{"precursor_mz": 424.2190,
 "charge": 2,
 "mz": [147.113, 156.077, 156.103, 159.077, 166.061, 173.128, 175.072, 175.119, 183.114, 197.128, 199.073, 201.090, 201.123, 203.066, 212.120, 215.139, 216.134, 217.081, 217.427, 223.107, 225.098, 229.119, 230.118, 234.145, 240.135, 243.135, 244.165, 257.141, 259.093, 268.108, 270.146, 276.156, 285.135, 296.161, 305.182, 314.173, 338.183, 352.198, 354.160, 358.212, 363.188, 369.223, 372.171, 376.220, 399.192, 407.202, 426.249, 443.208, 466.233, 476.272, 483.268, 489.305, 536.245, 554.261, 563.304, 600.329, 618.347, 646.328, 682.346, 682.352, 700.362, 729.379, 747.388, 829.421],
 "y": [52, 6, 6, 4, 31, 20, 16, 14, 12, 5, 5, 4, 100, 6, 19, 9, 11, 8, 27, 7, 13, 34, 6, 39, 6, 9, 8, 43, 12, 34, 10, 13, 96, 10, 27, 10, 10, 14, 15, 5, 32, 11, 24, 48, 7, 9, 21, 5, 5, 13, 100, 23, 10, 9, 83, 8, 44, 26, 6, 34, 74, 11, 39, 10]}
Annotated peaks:
147.113 y1 +K
276.156 y2 +E
363.188 y3 +S
476.272 y4 +L
563.304 y5 +S
700.362 y6 +H
285.135 b2 +FH
372.171 b3 +S
682.352 y6-H2O
354.160 b3-H2O
257.141 a2
338.183 int HSL
Likeliest peptide: FHSLSEK
Posterior probability: 0.99
Mods: none
Formula: C38H58N10O12
Calculated monoisotopic mass: 846.4236 Da
Precursor error: -0.1 ppm
Explained intensity: 34%
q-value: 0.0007
Precursor neutral mass: 846.423 Da

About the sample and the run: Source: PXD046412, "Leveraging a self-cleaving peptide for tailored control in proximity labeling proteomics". The sample analysed here came from Homo sapiens. Conditions of this sample: material: cells; extract: streptavidin pull-down of biotinylated proteins. The digest was prepared with trypsin. Mass spectrometer: Q Exactive HF. Fragments with a clear isotope pattern were recalculated as singly charged ions.